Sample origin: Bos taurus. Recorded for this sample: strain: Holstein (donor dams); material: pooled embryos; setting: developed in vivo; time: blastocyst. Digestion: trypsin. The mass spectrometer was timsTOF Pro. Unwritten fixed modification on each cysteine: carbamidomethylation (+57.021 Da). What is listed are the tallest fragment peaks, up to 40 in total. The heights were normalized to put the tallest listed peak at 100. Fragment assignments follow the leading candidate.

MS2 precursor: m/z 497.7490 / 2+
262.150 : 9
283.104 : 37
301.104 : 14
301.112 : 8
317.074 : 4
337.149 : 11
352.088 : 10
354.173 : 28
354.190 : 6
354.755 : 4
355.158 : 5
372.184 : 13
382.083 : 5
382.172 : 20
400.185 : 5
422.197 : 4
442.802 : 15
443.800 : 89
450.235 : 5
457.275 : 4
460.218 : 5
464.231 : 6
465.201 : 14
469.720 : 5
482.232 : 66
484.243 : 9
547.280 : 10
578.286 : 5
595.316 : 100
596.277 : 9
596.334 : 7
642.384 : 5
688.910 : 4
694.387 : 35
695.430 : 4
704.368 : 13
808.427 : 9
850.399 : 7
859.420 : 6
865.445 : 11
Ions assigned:
595.316	y5
482.232	y4
283.104	b3-H2O
694.387	y6
382.172	b4-H2O
465.201	y4-NH3
372.184	a4
865.445	y8
262.150	y2
808.427	y7
301.112	b3
578.286	y5-NH3
400.185	b4
Match: EGNVIGYSR - firm
PTMs: none | Chemical formula: C42H67N13O15 | Error: -4.5 ppm | Intensity explained: 53% | Taxon: Bos taurus